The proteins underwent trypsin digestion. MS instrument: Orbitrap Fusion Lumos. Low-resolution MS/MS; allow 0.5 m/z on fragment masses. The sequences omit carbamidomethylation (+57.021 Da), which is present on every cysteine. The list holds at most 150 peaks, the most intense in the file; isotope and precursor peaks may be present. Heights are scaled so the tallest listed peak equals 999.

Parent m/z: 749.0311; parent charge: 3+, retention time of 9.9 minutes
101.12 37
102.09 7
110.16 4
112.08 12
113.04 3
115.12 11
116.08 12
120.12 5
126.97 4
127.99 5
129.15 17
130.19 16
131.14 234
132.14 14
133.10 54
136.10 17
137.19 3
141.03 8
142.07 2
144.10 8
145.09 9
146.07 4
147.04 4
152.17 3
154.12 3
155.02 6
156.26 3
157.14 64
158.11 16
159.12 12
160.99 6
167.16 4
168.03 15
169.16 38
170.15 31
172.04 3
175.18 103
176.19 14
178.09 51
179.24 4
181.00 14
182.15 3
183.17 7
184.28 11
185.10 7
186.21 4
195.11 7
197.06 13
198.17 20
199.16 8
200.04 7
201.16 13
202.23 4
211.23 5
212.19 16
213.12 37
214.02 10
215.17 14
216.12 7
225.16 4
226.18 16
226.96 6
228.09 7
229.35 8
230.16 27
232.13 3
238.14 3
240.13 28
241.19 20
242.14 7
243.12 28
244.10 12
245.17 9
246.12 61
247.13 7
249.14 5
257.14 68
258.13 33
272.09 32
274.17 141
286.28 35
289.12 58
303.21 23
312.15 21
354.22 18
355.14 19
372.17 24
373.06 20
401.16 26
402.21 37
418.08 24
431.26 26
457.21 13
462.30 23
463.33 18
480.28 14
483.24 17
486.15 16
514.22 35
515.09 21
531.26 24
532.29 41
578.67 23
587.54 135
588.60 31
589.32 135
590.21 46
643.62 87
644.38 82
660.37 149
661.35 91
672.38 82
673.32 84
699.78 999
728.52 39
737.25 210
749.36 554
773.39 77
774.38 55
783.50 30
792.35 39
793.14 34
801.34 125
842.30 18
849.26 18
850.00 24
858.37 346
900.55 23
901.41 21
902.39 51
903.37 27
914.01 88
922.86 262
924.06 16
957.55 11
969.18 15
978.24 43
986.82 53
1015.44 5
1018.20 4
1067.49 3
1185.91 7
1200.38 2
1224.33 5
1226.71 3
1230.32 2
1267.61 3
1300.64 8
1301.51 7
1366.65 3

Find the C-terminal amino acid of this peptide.
Residue: arginine (R).

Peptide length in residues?
18 residues in total.

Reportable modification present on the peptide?
No.

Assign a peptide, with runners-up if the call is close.
* LCQENQWLRDELAGTQQR (99%)

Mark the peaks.
mz,ion
175.18,y1
303.21,y2
431.26,y3
532.29,y4
589.32,y5
660.37,y6
902.39,y8
587.54,y10^2
643.62,y11^2
801.34,y13^2
858.37,y14^2
922.86,y15^2
274.17,b2
402.21,b3
531.26,b4
672.38,b10^2
157.14,y1-H2O
246.12,a2
737.25,y12^2 or b11^2
590.21,y5 iso1
903.37,y8 iso1

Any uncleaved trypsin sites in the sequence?
It contains 1, located after R9.

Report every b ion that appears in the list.
b2, b3, b4 and b10.

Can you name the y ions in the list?
y1, y2, y3, y4, y5, y6, y8, y10, y11, y13, y14 and y15.